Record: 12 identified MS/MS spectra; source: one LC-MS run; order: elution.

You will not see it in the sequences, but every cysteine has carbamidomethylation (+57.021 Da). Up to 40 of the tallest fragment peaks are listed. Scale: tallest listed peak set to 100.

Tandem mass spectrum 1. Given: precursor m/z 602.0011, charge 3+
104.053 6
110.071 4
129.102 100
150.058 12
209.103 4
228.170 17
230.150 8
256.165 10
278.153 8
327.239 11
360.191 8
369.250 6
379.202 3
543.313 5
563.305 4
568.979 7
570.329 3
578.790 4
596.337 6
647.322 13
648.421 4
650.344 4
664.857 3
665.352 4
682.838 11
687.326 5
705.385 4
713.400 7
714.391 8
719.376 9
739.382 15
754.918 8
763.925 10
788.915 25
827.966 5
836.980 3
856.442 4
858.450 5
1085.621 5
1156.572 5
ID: VKVIAHGKDHPTAATKM
Probability correct: 99%
Modifications: none; Mass error: -0.6 ppm; Source protein: Pyruvate carboxylase, mitochondrial (PC, P11498)
Annotated peaks:
- 104.05: imm M
- 110.07: imm H
- 150.06: y1
- 209.10: AH internal
- 228.17: b2
- 230.15: TK internal
- 278.15: y2
- 327.24: b3
- 360.19: y7^2
- 379.20: y3
- 543.31: b10^2
- 568.98: y16^3
- 578.79: y11^2
- 647.32: y12^2
- 648.42: b6
- 682.84: y13^2
- 713.40: b14^2
- 719.38: y7
- 739.38: y14^2
- 754.92: b15-H2O^2
- 763.93: b15^2
- 788.92: y15^2
- 827.97: b16^2
- 1085.62: b10
- 1156.57: y11

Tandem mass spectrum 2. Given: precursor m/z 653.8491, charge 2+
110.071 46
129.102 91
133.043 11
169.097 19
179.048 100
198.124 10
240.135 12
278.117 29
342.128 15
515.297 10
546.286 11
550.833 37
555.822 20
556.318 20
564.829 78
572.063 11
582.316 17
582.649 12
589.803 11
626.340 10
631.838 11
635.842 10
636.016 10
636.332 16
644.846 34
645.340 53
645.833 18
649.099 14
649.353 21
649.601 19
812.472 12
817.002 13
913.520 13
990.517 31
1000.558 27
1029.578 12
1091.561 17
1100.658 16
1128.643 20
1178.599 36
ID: KSTPRPKFSVC
Probability correct: 99%
Modifications: only the fixed ones; Mass error: -2.1 ppm; Source protein: Large ribosomal subunit protein uL1 (RPL10A, P62906)
Annotated peaks:
- 133.04: imm C(cam)
- 179.05: y1
- 198.12: b2-H2O
- 278.12: y2
- 515.30: b9^2
- 546.29: y9^2
- 555.82: b10-H2O^2
- 556.32: b10-NH3^2
- 564.83: b10^2
- 589.80: y10^2
- 644.85: prec-H2O^2
- 645.34: prec-NH3^2
- 990.52: y8
- 1029.58: b9
- 1091.56: y9
- 1100.66: a10
- 1128.64: b10
- 1178.60: y10

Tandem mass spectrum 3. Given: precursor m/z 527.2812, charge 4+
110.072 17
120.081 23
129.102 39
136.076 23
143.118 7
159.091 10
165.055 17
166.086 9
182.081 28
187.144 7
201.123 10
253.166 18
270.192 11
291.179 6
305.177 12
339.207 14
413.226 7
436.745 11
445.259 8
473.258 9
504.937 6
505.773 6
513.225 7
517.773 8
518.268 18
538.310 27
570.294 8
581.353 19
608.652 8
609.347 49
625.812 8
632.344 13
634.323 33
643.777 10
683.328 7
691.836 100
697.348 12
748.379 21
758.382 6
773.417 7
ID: IRPGNALDQESARRGTTVY at M+2
Probability correct: 99%
Modifications: none; Source protein: Exosome complex exonuclease RRP44 (DIS3, Q9Y2L1)
Annotated peaks:
- 136.08: imm Y
- 182.08: y1
- 201.12: TV internal
- 253.17: b2-NH3
- 270.19: b2
- 305.18: b6^2
- 505.77: y9^2
- 538.31: b5
- 570.29: y10^2
- 581.35: a6
- 608.65: b17^3
- 609.35: b6
- 625.81: y11-NH3^2
- 634.32: y11^2
- 683.33: y12-NH3^2
- 691.84: y12^2
- 748.38: y13^2

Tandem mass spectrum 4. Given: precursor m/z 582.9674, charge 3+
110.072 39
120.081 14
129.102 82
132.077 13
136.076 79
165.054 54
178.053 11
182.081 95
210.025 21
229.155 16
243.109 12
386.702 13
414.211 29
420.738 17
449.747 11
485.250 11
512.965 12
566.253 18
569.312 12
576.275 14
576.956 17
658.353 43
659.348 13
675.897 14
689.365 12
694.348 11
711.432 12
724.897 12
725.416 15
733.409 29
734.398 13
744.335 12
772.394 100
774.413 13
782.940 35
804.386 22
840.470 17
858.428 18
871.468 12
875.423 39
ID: IRVSSDNVADLHEKY at M+1
Probability correct: 99%
Modifications: none; Source protein: Proteasome subunit beta type-5 (PSMB5, P28074)
Annotated peaks:
- 110.07: imm H
- 136.08: imm Y
- 182.08: y1
- 386.70: b7^2
- 576.28: y4
- 576.96: prec-NH3^3
- 658.35: b6
- 689.37: y5
- 772.39: b7
- 804.39: y6
- 871.47: b8
- 875.42: y7

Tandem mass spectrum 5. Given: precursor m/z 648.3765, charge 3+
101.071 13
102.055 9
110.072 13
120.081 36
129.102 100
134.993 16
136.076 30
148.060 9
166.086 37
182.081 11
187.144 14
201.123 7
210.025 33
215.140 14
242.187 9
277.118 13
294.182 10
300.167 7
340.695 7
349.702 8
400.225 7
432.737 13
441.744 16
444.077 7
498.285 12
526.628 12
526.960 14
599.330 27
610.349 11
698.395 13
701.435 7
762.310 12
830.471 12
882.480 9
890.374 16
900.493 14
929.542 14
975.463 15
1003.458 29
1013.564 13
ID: RAGVNTVTTLVENKKAQL at M+1
Probability correct: 90%
Modifications: none; Source protein: Large ribosomal subunit protein eL8 (RPL7A, P62424)
Annotated peaks:
- 101.07: imm Q
- 102.06: imm E
- 300.17: b6^2
- 340.70: b7-H2O^2
- 349.70: b7^2
- 400.23: b8^2
- 441.74: b9-H2O^2
- 498.29: b5
- 599.33: b6
- 698.40: b7
- 701.44: y6
- 830.47: y7
- 882.48: b9-H2O
- 900.49: b9
- 929.54: y8
- 1013.56: b10

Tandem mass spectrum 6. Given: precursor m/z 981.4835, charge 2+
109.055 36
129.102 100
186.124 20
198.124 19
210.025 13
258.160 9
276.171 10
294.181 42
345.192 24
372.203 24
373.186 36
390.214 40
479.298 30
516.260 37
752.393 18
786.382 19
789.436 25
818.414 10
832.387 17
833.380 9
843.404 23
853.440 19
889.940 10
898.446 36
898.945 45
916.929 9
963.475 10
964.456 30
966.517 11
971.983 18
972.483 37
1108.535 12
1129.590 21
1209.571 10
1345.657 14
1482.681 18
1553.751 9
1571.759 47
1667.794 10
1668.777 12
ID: KFNPETDYLTGTDGKKF at M+1
Probability correct: 99%
Modifications: none; Source protein: Aconitate hydratase, mitochondrial (ACO2, Q99798)
Annotated peaks:
- 186.12: GK internal
- 258.16: b2-H2O
- 276.17: b2
- 294.18: y2
- 372.20: b3-H2O
- 373.19: b3-NH3
- 390.21: b3
- 479.30: y4
- 752.39: y7
- 786.38: y14^2
- 832.39: b7
- 843.40: y15^2
- 853.44: y8
- 889.94: b16-NH3^2
- 898.45: b16^2
- 898.95: b16^2 isotope
- 916.93: y16^2
- 966.52: y9
- 971.98: prec-H2O^2
- 972.48: prec-NH3^2
- 1108.54: b9
- 1129.59: y10
- 1209.57: b10
- 1345.66: y12
- 1482.68: b13
- 1553.75: y14-H2O
- 1571.76: y14
- 1667.79: b15
- 1668.78: y15-NH3

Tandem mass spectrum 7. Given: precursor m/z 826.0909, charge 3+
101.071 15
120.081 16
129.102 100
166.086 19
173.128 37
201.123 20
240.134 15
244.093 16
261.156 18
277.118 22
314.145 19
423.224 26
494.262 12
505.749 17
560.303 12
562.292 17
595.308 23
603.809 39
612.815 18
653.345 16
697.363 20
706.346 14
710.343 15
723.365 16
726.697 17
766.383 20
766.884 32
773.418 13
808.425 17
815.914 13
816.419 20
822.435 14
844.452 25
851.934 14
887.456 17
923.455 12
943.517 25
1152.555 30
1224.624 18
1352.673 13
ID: VSHKDIQDSLTVSNEVQTAKEF at M+1
Probability correct: 90%
Modifications: none; Source protein: F-actin-capping protein subunit alpha-2 (CAPZA2, P47755)
Annotated peaks:
- 101.07: imm Q
- 120.08: imm F
- 166.09: y1
- 173.13: SL-CO internal
- 201.12: SL internal
- 244.09: QD internal
- 277.12: y2-H2O
- 423.22: y3
- 494.26: y4
- 505.75: b9^2
- 562.29: b10^2
- 595.31: y5
- 603.81: b11-H2O^2
- 612.82: b11^2
- 653.35: b12-H2O^2
- 706.35: y6-NH3
- 723.37: y6
- 808.43: b7
- 822.44: y7
- 923.46: b8
- 1152.56: y10
- 1224.62: b11
- 1352.67: y12

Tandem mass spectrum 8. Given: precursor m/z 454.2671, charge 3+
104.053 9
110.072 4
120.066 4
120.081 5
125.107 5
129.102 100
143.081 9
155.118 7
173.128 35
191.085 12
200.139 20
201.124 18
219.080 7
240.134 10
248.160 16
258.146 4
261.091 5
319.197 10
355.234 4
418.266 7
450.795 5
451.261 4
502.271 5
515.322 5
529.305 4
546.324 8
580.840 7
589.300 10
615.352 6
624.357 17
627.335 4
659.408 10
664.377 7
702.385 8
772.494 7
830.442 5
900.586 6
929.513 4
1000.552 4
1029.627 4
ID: LSMEKIIQVAKT
Probability correct: 99%
Modifications: none; Mass error: -0.1 ppm; Source protein: Methylcrotonoyl-CoA carboxylase subunit alpha, mitochondrial (MCCC1, Q96RQ3)
Annotated peaks:
- 104.05: imm M
- 120.07: y1
- 173.13: a2
- 191.09: SM-CO internal
- 200.14: AK internal
- 201.12: b2
- 219.08: SM internal
- 240.13: EK-H2O internal
- 248.16: y2
- 258.15: EK internal
- 261.09: ME internal
- 319.20: y3
- 355.23: IIQ internal
- 418.27: y4
- 450.80: y8^2
- 502.27: MEKI internal
- 515.32: y9^2
- 529.31: y5-NH3
- 546.32: y5
- 580.84: y10^2
- 589.30: b5
- 615.35: y11-H2O^2
- 624.36: y11^2
- 659.41: y6
- 702.39: b6
- 772.49: y7
- 900.59: y8
- 1029.63: y9

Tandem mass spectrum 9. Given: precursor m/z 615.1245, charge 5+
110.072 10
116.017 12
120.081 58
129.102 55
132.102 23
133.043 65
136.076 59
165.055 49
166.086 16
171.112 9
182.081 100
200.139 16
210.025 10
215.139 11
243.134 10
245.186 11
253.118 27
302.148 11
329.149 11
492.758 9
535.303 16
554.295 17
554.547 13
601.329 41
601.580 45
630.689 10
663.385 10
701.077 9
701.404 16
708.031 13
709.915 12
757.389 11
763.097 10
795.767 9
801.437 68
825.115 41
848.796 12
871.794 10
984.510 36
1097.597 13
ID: AKNSKPIHTTILNPHVHVIGEDAACIAY at M+2
Probability correct: 85%
Modifications: only the fixed ones; Source protein: Calcium/calmodulin-dependent protein kinase type II subunit beta (CAMK2B, Q13554)
Annotated peaks:
- 110.07: imm H
- 133.04: imm C(cam)
- 136.08: imm Y
- 182.08: y1
- 200.14: b2
- 253.12: y2
- 663.39: b18^3
- 701.08: b19^3
- 701.40: b13-NH3^2
- 709.92: b13^2
- 763.10: b21^3
- 801.44: b22^3
- 825.12: b23^3
- 848.80: b24^3

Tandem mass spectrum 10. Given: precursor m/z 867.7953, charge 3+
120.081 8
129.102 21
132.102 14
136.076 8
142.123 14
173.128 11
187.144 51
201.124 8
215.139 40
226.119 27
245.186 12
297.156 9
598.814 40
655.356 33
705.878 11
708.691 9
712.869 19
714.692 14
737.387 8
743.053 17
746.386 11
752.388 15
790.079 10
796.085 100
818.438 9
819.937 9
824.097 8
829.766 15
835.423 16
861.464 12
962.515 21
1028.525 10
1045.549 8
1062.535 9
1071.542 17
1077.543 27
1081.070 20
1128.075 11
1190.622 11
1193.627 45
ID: ITPQAKERVCNLIDSGTKEGASIL at M+1
Probability correct: 90%
Modifications: only the fixed ones; Source protein: Methylmalonate-semialdehyde/malonate-semialdehyde dehydrogenase [acylating], mitochondrial (ALDH6A1, Q02252)
Annotated peaks:
- 132.10: y1
- 187.14: a2
- 215.14: b2
- 245.19: y2
- 297.16: PQA internal
- 705.88: b12^2
- 796.09: y22^3
- 819.94: b14^2
- 829.77: y23^3
- 861.46: prec-H2O^3
- 962.52: y10
- 1045.55: y19^2
- 1062.54: b19-NH3^2
- 1077.54: y11
- 1081.07: y20^2
- 1190.62: y12
- 1193.63: y22^2

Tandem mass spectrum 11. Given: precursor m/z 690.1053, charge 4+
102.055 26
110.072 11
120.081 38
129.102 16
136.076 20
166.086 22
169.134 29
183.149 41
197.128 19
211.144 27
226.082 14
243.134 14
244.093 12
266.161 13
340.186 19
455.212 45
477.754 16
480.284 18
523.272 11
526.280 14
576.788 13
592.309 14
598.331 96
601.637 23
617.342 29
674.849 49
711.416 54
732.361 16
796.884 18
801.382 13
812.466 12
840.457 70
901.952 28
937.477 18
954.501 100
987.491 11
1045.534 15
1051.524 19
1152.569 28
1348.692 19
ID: LRQAEIENPLEDPVTGDYVHKSVF at M+1
Probability correct: 99%
Modifications: none; Source protein: V-type proton ATPase 116 kDa subunit a 1 (ATP6V0A1, Q93050)
Annotated peaks:
- 102.06: imm E
- 110.07: imm H
- 120.08: imm F
- 136.08: imm Y
- 166.09: y1
- 169.13: PV-CO internal
- 183.15: PL-CO internal
- 197.13: PV internal
- 211.14: PL internal
- 226.08: EN-H2O internal
- 243.13: EI internal
- 244.09: EN internal
- 266.16: HK internal
- 340.19: PLE internal
- 455.21: PLED internal
- 477.75: b8^2
- 480.28: y4
- 526.28: b9^2
- 576.79: y10^2
- 598.33: b5
- 601.64: y16^3
- 617.34: y5
- 674.85: y12^2
- 711.42: b6
- 732.36: y13^2
- 796.88: y14^2
- 812.47: a7
- 840.46: b7
- 901.95: y16^2
- 937.48: b8-NH3
- 954.50: b8
- 1051.52: y9
- 1152.57: y10
- 1348.69: y12

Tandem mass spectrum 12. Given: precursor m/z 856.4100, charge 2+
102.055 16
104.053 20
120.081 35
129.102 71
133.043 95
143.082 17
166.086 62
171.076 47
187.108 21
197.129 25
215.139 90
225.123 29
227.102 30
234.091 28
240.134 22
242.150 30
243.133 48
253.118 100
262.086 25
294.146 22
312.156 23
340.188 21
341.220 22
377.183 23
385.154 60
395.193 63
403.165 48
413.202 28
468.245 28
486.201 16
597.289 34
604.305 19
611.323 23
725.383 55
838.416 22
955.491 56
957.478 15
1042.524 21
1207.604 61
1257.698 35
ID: ELCTPELQEKMVSF at M+1
Probability correct: 90%
Modifications: only the fixed ones; Source protein: Ubiquitin carboxyl-terminal hydrolase 14 (USP14, P54578)
Annotated peaks:
- 102.06: a1
- 104.05: imm M
- 120.08: imm F
- 133.04: imm C(cam)
- 166.09: y1
- 187.11: VS internal
- 215.14: a2
- 225.12: b2-H2O
- 227.10: PE internal
- 234.09: CT-CO internal
- 242.15: LQ internal
- 243.13: b2
- 253.12: y2
- 262.09: CT internal
- 340.19: PEL internal
- 385.15: b3-H2O
- 403.17: b3
- 468.25: PELQ internal
- 486.20: b4-H2O
- 597.29: PELQE internal
- 604.31: y10^2
- 611.32: y5
- 725.38: PELQEK internal
- 1207.60: y10

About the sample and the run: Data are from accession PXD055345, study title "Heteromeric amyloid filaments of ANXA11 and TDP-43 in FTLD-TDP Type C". Sample source (organism): Homo sapiens. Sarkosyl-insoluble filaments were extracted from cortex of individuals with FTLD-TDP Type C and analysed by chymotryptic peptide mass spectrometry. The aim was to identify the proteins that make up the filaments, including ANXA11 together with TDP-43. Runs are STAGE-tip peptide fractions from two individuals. The sample: material: prefrontal cortex, sarkosyl-insoluble filament extract; clinical group: FTLD-TDP type C; extract: sarkosyl-insoluble, chymotrypsin digest; fraction: 3. Proteins were proteolysed with chymotrypsin. Fragment spectra were generated by HCD and measured on Q Exactive Plus.